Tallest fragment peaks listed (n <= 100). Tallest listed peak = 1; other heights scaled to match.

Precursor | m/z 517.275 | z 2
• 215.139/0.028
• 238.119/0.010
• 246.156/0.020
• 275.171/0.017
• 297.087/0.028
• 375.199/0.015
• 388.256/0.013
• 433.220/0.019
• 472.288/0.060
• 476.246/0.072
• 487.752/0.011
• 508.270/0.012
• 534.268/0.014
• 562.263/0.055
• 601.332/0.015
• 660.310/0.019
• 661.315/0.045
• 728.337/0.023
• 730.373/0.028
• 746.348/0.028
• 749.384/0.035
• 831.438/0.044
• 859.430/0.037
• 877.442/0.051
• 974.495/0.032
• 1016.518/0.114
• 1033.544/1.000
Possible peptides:
1) RFEEPSLR	99%
Modifications: none
Elemental formula: C45H72N14O14
Calculated monoisotopic mass: 1032.5352 Da
Share of listed intensity explained: 75%
Cleavages seen: 6 of 7
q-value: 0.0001
Source protein: Vacuolar protein sorting-associated protein 1 (VPS1, P21576)
Species: Saccharomyces cerevisiae
Measured neutral mass: 1032.535 Da
Peak annotations: [(433.220, "b3"), (472.288, "y4"), (508.270, "p-H2O++"), (534.268, "a4"), (562.263, "b4"), (601.332, "y5"), (728.337, "b6-H2O"), (730.373, "y6"), (746.348, "b6"), (831.438, "a7"), (859.430, "b7"), (877.442, "y7"), (1033.544, "p")]

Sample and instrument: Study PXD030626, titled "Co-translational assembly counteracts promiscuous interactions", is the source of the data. Sample species: Saccharomyces cerevisiae. Conditions of this sample: material: affinity pull-down eluate. Protease: trypsin. Source instrument: Orbitrap Fusion Lumos. Where isotope peaks gave a fragment's charge, it was converted to its singly charged m/z.